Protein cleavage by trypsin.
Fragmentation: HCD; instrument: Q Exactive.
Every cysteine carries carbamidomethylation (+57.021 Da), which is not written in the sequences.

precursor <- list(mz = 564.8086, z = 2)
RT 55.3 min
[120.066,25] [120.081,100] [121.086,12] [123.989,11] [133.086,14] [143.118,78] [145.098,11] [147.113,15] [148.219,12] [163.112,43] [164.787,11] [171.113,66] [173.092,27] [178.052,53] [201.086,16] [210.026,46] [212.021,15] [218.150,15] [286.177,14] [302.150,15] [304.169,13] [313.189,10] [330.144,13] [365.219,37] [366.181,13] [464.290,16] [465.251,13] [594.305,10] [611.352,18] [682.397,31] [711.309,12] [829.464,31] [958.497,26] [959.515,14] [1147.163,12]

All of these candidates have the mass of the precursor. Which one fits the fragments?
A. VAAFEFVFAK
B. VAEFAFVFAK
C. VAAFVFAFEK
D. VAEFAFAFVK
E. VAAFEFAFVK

VAEFAFVFAK, candidate B. Per candidate, the matched b and y ions number 7 for A, 9 for B, 3 for C, 7 for D and 5 for E.

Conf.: firm, 99%
Peak labels:
120.081: immonium F
121.086: immonium F isotope
143.118: a2
147.113: y1
171.113: b2
173.092: internal AE-CO
201.086: internal AE
218.150: y2
365.219: y3
366.181: internal FAF
464.290: y4
465.251: internal FAFV
611.352: y5
682.397: y6
829.464: y7
958.497: y8